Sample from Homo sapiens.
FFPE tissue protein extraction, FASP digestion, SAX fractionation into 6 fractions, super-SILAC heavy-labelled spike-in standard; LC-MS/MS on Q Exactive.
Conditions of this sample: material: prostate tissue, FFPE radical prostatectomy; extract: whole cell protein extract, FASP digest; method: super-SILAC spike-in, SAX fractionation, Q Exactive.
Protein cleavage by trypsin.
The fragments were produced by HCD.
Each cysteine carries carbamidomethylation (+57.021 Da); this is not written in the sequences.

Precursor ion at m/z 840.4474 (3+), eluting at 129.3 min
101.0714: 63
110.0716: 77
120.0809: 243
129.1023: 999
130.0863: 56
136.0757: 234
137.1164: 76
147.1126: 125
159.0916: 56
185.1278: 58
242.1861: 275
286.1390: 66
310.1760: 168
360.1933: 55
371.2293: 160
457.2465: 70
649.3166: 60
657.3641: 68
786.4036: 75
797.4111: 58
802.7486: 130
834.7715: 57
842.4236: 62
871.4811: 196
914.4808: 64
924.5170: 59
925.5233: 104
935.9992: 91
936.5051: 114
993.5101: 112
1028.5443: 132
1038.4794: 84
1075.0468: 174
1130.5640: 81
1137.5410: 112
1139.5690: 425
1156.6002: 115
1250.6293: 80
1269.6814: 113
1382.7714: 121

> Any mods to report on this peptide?
No modification to report.

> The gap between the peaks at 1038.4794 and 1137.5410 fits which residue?
Difference 99.0616, in line with valine (V) (residue mass 99.0684).

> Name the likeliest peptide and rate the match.
- LKEYDEPYVLLQNKESLFYK 99%

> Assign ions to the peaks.
101.0714 Imm-Q, 120.0809 Imm-F, 129.1023 y1-H2O, 130.0863 y1-NH3, 136.0757 Imm-Y, 147.1126 y1, 242.1861 b2, 310.1760 y2, 360.1933 internal PYV, 371.2293 b3, 457.2465 y3, 649.3166 b5, 657.3641 y5, 786.4036 y6, 802.7486 y19^3, 834.7715 p-NH3^3, 871.4811 y14^2, 935.9992 y15^2, 936.5051 y15^2 13C, 993.5101 y16^2, 1028.5443 y8, 1038.4794 b8, 1075.0468 y17^2, 1130.5640 y18-H2O^2, 1137.5410 b9, 1139.5690 y18^2, 1156.6002 y9, 1250.6293 b10, 1269.6814 y10, 1382.7714 y11